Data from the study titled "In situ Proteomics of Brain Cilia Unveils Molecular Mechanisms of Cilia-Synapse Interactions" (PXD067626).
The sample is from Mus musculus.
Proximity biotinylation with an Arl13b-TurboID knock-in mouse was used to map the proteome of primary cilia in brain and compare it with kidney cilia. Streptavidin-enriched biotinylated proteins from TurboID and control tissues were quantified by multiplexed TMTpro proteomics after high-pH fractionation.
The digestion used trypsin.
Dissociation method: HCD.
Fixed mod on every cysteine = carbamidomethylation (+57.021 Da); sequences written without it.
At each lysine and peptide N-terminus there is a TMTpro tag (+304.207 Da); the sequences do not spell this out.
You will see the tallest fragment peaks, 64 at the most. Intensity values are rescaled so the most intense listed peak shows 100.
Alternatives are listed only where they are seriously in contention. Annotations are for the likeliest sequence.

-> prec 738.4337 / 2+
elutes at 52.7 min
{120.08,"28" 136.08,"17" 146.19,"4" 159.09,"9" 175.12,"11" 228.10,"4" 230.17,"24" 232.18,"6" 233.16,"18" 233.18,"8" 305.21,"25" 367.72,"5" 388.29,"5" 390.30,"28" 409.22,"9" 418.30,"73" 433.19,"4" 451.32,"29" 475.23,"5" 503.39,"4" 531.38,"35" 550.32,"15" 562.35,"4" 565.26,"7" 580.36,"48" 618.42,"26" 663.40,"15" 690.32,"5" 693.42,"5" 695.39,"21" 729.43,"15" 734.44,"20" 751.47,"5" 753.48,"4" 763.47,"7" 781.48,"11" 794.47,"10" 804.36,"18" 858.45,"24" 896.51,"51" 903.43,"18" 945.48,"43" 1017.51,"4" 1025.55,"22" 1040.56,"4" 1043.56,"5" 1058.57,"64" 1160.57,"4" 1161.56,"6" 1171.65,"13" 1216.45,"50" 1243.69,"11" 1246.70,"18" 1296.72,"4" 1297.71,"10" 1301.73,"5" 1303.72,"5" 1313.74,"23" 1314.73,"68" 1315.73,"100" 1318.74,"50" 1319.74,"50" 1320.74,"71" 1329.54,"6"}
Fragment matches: 136.08 [imm Y], 305.21 [tag ion], 390.30 [a(1)], 418.30 [b(1)], 451.32 [y(1)], 503.39 [a(2)], 531.38 [b(2)], 562.35 [y(2)-H2O], 580.36 [y(2)], 618.42 [b(3)], 695.39 [y(3)], 729.43 [parent-H2O²⁺], 753.48 [a(4)], 763.47 [b(4)-H2O], 781.48 [b(4)], 858.45 [y(4)], 896.51 [b(5)], 945.48 [y(5)], 1025.55 [b(6)], 1040.56 [y(6)-H2O], 1058.57 [y(6)]
Candidate: ILSYDEK, probability 99%
Formula: C55[13C]14H112N10[15N]4O20; Theoretical neutral mass: 1474.8528 Da